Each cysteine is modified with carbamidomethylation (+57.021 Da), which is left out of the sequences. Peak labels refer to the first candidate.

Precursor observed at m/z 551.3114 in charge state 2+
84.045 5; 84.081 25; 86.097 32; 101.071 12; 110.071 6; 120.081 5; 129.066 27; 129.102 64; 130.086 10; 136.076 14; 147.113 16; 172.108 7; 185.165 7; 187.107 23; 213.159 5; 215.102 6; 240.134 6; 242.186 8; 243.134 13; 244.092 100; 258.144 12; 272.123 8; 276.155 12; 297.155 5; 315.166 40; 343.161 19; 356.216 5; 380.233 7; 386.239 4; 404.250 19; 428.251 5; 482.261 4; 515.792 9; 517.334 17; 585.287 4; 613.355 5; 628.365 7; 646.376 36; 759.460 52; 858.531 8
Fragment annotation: {"147.113": "y1 +K", "276.155": "y2 +E", "404.250": "y3 +K", "517.334": "y4 +I", "646.376": "y5 +E", "759.460": "y6 +I", "380.233": "y6^2", "858.531": "y7 +V", "515.792": "y9^2 +GD", "129.066": "b2 +AG", "244.092": "b3 +D", "343.161": "b4 +V", "585.287": "b6 +IE", "129.102": "y1-H2O", "130.086": "y1-NH3", "258.144": "y2-H2O", "386.239": "y3-H2O", "628.365": "y5-H2O", "101.071": "a2", "315.166": "a4", "185.165": "int(VI-CO)", "187.107": "int(DV-CO)", "213.159": "int(VI)", "215.102": "int(DV)", "242.186": "int(IK)", "243.134": "int(IE)", "272.123": "int(GDV)", "356.216": "int(IEI)", "84.045": "imm. E-H2O", "84.081": "imm. K-NH3", "86.097": "imm. L/I"}
Peptide matches: {"AGDVIEIKEK": "99%"}
Calculated monoisotopic mass: 1100.6077 Da | Intensity explained: 91% | Bond coverage: 9 of 9 | Protein match: Small ribosomal subunit protein uS4 (rpsD, C7GCX6) | Position in protein: 130-139 | Organism: Roseburia intestinalis

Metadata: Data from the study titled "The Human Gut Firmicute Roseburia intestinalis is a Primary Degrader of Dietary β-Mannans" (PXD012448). Derived from Roseburia intestinalis L1-82. Sample details: strain: L1-82; genome: PRJNA30005; medium: YCFA with 0.5% glucose; time: mid-exponential phase. Protease: trypsin. Measured on Q Exactive (HCD).